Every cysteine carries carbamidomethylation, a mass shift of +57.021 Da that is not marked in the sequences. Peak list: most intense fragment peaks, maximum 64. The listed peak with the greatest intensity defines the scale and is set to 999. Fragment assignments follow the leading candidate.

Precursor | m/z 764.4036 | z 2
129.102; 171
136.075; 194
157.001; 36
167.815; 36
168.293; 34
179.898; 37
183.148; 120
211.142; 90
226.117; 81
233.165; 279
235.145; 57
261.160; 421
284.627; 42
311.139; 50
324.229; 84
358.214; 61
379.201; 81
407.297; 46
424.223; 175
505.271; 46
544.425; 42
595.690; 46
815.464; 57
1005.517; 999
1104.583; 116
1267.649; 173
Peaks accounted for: 136.075 [imm Y], 226.117 [internal PQ], 233.165 [a2], 261.160 [b2], 311.139 [internal FY], 424.223 [b3], 1005.517 [y8], 1104.583 [y9], 1267.649 [y10]
ID: LFYVPQRPYMTL 80%

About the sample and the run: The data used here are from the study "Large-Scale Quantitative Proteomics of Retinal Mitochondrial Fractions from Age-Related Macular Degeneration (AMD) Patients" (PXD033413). The sample derives from Homo sapiens. Sample conditions: material: retinal pigment epithelium, organelle-enriched fraction; clinical group: early AMD (Minnesota Grading System stage 2). The protein sample was treated with trypsin for digestion. Instrument of acquisition: Orbitrap Fusion Lumos.